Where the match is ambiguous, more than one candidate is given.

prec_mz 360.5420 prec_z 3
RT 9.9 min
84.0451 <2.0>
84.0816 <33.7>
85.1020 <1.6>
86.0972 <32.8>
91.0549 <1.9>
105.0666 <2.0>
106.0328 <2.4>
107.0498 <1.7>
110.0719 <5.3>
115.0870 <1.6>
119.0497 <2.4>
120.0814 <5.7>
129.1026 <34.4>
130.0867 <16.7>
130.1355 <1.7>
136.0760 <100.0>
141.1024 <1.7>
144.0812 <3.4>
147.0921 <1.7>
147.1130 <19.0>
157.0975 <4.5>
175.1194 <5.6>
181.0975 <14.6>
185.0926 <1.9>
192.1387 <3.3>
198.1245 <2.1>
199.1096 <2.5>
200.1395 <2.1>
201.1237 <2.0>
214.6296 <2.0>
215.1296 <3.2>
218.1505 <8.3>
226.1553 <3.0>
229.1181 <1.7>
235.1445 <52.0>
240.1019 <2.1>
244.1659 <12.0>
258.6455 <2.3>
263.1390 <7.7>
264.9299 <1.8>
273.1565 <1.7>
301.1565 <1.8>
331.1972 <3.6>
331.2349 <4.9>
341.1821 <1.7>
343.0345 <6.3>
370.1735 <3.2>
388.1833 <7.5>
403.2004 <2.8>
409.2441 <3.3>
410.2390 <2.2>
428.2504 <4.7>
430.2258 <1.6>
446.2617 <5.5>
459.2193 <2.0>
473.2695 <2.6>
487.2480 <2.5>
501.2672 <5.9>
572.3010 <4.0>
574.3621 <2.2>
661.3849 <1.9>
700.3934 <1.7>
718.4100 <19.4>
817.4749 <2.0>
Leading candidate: VYVGSKDIAK
Conf.: 0.99
Calculated monoisotopic mass: 1078.6023 Da | Precursor error: +1.8 ppm | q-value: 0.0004
Peak annotations: 147.1130 y1; 218.1505 y2; 331.2349 y3; 446.2617 y4; 574.3621 y5; 661.3849 y6; 331.1972 y6^2; 718.4100 y7; 817.4749 y8; 409.2441 y8^2; 263.1390 b2; 129.1026 y1-H2O; 130.0867 y1-NH3; 200.1395 y2-H2O; 201.1237 y2-NH3; 428.2504 y4-H2O; 214.6296 y4-H2O^2; 700.3934 y7-H2O; 235.1445 a2; 157.0975 VG internal; 229.1181 DI internal; 273.1565 GSK internal; 388.1833 GSKD internal; 84.0816 immonium K-NH3; 86.0972 immonium L/I; 136.0760 immonium Y

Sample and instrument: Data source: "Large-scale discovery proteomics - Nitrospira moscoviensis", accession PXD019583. The sample material stems from Nitrospira moscoviensis. Sample details: strain: M-1; genome: NZ_CP011801.1; material: cells; medium: NOB mineral salts medium with nitrite; setting: membrane bioreactor, steady state; extract: membrane protein fraction (DDM solubilised). Proteolysis was carried out with trypsin. Data were collected on Q Exactive.